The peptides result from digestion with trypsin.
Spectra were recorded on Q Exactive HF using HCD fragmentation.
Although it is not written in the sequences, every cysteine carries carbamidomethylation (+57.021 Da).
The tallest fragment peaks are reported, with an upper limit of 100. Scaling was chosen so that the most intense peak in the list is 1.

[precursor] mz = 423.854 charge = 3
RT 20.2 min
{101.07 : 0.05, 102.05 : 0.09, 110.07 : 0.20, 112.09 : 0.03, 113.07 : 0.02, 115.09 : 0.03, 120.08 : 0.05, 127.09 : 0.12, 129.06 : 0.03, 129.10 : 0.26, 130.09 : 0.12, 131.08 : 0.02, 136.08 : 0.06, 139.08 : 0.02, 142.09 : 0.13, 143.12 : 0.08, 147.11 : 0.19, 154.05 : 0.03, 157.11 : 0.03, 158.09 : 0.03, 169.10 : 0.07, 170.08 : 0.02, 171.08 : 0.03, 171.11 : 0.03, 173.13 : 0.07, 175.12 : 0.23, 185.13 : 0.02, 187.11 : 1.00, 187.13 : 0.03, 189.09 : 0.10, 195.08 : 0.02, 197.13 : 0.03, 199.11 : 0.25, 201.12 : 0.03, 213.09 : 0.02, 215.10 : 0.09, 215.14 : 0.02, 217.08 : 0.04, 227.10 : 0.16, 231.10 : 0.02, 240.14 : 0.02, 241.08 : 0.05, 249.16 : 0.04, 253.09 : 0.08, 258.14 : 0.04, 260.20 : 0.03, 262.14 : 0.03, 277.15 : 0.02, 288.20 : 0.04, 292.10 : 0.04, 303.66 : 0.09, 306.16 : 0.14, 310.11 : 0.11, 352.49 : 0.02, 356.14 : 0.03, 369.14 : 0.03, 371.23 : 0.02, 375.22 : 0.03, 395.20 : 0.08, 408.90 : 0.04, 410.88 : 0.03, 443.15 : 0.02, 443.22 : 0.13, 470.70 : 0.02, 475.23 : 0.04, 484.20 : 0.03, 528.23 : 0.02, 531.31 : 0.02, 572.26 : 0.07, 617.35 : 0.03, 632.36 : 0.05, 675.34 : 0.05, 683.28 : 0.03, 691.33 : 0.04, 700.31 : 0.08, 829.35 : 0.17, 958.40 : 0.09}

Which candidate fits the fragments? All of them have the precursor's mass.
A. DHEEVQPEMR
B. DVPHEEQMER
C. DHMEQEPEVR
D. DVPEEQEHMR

D
Count the b and y ions that match: 3 for A, 4 for B, 2 for C and 9 for D.

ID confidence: 99%
Annotation: 101.07 is Q immonium; 102.05 is E immonium; 110.07 is H immonium; 112.09 is R-NH3 immonium; 157.11 is y1-H2O; 158.09 is y1-NH3; 175.12 is y1; 187.11 is a2; 197.13 is internal VP; 199.11 is internal PE-CO; 215.10 is b2; 227.10 is internal PE; 306.16 is y2; 356.14 is internal PEE; 443.22 is y3; 470.70 is y7-H2O++; 484.20 is internal PEEQ; 528.23 is y8++; 572.26 is y4; 683.28 is y5-NH3; 700.31 is y5; 829.35 is y6; 958.40 is y7